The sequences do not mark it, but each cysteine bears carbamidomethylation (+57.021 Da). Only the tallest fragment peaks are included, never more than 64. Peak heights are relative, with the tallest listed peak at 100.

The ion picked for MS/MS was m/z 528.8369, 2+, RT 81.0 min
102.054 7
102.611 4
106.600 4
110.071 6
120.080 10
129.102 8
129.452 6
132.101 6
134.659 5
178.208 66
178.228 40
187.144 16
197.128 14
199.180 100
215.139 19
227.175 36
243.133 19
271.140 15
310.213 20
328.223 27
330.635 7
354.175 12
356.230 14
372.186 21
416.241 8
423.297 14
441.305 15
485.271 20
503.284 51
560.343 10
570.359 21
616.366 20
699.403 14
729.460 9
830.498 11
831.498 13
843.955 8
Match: LLTLIK(+114.04)EL
Certainty: 0.99
Modified residues: a diglycine remnant of ubiquitin on K6
Formula: C49H89N11O14
Mass error: +0.2 ppm
Explained intensity: 68%
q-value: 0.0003
Source protein: DNA mismatch repair protein Msh6 (MSH6, P52701)
Location: 1353-1360
Order not fixed by the main ion series: K6-E7
Assignments:
m/z 102.054: imm(E)
m/z 132.101: y_1
m/z 187.144: int(LT-CO)
m/z 197.128: int(LT-H2O)
m/z 199.180: a_2
m/z 215.139: int(LT)
m/z 227.175: b_2
m/z 243.133: y_2-H2O
m/z 310.213: b_3-H2O
m/z 328.223: b_3
m/z 354.175: int(K(+114.04)E-H2O)
m/z 356.230: int(IK(+114.04))
m/z 372.186: int(K(+114.04)E)
m/z 423.297: b_4-H2O
m/z 441.305: b_4
m/z 485.271: y_3-H2O
m/z 503.284: y_3
m/z 570.359: int(TLIK(+114.04))
m/z 616.366: y_4
m/z 729.460: y_5
m/z 830.498: y_6

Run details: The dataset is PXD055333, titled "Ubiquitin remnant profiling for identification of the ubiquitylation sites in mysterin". Origin (species): Homo sapiens. The sample: strain: HEK293T; material: cells; genotype: mysterin RING finger and RZ finger mutant (H4014N/H4509A) overexpression; extract: K-ε-GG ubiquitin remnant peptide enrichment. Proteolysis: trypsin. Acquisition: HCD on Orbitrap Fusion Lumos.